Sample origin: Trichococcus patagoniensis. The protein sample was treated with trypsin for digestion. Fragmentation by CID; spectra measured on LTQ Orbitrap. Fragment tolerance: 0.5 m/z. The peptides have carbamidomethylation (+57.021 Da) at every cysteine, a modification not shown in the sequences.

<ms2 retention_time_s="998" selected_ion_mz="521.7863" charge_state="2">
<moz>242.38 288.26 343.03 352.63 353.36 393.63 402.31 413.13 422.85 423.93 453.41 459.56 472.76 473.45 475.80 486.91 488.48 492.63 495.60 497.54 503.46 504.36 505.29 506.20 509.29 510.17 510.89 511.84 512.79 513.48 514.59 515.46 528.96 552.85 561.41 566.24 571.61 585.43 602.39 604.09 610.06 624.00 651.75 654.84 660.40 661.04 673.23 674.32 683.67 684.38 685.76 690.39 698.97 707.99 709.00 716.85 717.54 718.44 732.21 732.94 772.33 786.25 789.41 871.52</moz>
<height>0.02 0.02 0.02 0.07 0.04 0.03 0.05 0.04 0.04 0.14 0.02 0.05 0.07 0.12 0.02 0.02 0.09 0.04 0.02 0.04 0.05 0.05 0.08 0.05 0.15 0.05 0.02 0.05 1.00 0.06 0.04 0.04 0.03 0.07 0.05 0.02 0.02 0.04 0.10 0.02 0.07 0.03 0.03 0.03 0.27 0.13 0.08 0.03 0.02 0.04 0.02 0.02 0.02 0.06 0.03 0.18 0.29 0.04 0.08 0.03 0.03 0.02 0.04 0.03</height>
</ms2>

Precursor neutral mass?
The expression (m/z − 1.00728) × 2 evaluates to 1041.558 Da.

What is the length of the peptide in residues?
9 residues.

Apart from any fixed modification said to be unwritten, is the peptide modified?
Nope.

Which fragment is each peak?
288.26 y2; 402.31 y3; 473.45 y4; 602.39 y5; 353.36 b3-NH3; 512.79 prec-H2O++

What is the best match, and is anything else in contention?
#1 QQLAEANLR (99%)

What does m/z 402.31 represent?
The ion y3 gives the peak at m/z 402.31; it corresponds to the last 3 residues (NLR), charge 1+.